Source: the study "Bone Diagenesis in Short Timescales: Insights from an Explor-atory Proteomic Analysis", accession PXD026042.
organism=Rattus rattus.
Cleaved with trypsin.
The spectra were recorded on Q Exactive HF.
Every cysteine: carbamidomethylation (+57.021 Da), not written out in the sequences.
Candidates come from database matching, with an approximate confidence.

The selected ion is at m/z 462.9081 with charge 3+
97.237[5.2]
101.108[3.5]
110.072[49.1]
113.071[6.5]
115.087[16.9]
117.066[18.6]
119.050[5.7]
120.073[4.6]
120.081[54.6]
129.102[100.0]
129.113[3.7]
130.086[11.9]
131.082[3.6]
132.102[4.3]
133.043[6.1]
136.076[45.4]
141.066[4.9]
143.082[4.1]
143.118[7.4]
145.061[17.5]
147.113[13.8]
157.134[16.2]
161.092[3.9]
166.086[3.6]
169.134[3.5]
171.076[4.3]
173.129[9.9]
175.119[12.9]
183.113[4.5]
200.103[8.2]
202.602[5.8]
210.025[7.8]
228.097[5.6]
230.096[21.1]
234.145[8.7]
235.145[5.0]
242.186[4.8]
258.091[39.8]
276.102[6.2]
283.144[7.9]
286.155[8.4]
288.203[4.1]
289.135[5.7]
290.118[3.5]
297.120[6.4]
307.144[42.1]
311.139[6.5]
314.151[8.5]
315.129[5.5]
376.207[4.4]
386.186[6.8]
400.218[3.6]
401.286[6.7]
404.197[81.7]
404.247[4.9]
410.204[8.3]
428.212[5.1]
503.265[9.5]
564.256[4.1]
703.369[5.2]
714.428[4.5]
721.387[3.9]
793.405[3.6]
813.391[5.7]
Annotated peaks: [(101.108, "imm K"), (117.066, "a2+"), (120.081, "imm F"), (129.102, "y1-H2O+"), (130.086, "y1-NH3+"), (133.043, "imm C(cam)"), (136.076, "imm Y"), (145.061, "b2+"), (147.113, "y1+"), (202.602, "y3++"), (228.097, "b3-H2O+"), (230.096, "int PC-CO"), (242.186, "int LK"), (258.091, "int PC"), (283.144, "int FY-CO"), (289.135, "y2-H2O+"), (290.118, "y2-NH3+"), (307.144, "y2+"), (311.139, "int FY"), (315.129, "b4-H2O+"), (386.186, "y3-H2O+"), (404.197, "y3+"), (410.204, "int FYV"), (428.212, "b5-H2O+"), (503.265, "y4+"), (721.387, "b7+"), (813.391, "y6+")]
Assignment: SGTSLKFYVPCK (very high)
Formula: C63H99N15O18S
Monoisotopic mass: 1385.7013 Da
Precursor mass error: +0.8 ppm
Explained intensity: 66%
Cleavages seen: 7 of 11
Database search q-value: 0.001
Source protein: Procollagen C-endopeptidase enhancer 1 (Pcolce, O08628)
Observed mass: 1385.702 Da
Cleavage: one end was not made by the enzyme
Residues the ladder does not order: S1-G2, T3-K6